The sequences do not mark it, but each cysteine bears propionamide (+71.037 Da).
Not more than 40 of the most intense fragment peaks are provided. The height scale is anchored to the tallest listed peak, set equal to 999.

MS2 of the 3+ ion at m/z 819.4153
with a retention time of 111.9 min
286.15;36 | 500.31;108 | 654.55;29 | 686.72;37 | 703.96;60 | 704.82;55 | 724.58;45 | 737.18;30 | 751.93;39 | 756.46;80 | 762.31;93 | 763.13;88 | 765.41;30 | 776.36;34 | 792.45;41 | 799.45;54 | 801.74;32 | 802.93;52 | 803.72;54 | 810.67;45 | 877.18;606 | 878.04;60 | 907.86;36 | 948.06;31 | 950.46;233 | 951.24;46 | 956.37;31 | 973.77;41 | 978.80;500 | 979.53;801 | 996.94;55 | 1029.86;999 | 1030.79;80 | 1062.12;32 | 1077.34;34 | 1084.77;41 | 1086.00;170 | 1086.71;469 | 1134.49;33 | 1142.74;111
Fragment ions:
  877.18 y16^2+
  950.46 y17^2+
  978.80 y18^2+
  1029.86 y19^2+
  1086.00 y20^2+
  1142.74 y21^2+
  762.31 y21^3+
  286.15 b3
  500.31 b5
  654.55 y6-H2O
Top candidate: TAIITGFPGETEEDHEGLLASLR [probable, 90%]
Modified residues: none | Monoisotopic mass: 2455.2231 Da | Mass error: +0.4 ppm | Backbone bonds with an ion: 6 of 22 | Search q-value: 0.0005 | Source protein: Ribosomal protein uS12 methylthiotransferase RimO (rimO, A0A4V1GLM5) | Precursor neutral mass: 2455.224 Da

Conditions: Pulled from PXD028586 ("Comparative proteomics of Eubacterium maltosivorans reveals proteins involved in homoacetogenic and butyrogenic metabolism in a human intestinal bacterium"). Organism of origin: Eubacterium maltosivorans. Experimental condition: material: cells; time: late exponential phase. The proteins underwent trypsin digestion. Instrument: LTQ Orbitrap, CID. Fragment masses are of low resolution, good to about 0.5 m/z.